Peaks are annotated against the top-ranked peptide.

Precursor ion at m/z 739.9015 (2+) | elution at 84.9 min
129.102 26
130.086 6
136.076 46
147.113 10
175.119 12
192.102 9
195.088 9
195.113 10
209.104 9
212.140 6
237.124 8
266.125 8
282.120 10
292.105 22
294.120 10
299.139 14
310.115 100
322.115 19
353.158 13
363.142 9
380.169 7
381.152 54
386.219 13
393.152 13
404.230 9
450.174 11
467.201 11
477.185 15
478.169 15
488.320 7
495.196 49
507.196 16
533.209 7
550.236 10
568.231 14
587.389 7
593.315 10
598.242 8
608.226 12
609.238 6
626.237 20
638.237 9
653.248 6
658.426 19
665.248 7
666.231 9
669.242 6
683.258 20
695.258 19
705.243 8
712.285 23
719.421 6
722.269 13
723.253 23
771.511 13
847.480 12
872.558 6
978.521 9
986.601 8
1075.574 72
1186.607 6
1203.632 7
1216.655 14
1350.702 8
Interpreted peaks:
m/z 175.12: y1 +R
m/z 719.42: y6
m/z 847.48: y8 +GA
m/z 978.52: y9 +M
m/z 1075.57: y10 +P
m/z 1203.63: y11 +Q
m/z 1350.70: y12 +F
m/z 404.23: b3 +KFQ
m/z 1186.61: y11-NH3
m/z 386.22: b3-H2O
Best hit: KFQPMGANFGIIR (very high, 99%)
Calculated mass: 1477.7864 Da | Error: +1.4 ppm | Explained intensity: 16% | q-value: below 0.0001 | From protein: Methylenetetrahydrofolate--tRNA-(uracil-5-)-methyltransferase TrmFO (trmFO, Q8REM9) | Residues: 391-403

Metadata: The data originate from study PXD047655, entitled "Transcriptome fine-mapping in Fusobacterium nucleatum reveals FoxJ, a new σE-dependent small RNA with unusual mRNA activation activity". Source organism: Fusobacterium nucleatum subsp. nucleatum ATCC 23726. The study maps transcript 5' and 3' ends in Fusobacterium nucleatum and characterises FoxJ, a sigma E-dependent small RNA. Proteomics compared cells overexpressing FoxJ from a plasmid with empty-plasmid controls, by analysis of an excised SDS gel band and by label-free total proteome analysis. Sample details: strain: ATCC 23726; material: cells; genome: NZ_CP028109.1. Proteins were subjected to digestion with trypsin. Precursors were fragmented using HCD; instrument: Orbitrap Fusion.